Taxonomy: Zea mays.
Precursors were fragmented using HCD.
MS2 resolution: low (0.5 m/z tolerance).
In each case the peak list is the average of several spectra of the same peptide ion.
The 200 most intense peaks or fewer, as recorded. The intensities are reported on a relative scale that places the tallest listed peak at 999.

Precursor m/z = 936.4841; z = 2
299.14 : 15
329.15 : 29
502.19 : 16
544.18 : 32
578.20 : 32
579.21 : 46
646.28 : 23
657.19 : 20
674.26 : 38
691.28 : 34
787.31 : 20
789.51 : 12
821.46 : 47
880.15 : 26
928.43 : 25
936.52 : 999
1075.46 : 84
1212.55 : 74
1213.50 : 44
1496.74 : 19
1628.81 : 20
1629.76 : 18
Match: LYVGNLHSNITEDQLR
Estimated probability: 90%
Molecular formula: C81H130N24O27; Explained intensity: 17%; Order not shown by the fragments: Y2-V3, G4-L6, S8-R16
Ions assigned: 789.51 y14-H2O^2; 880.15 y15^2; 928.43 prec-NH3^2; 1075.46 y9; 1212.55 y10; 1213.50 y10 13C; 1496.74 y13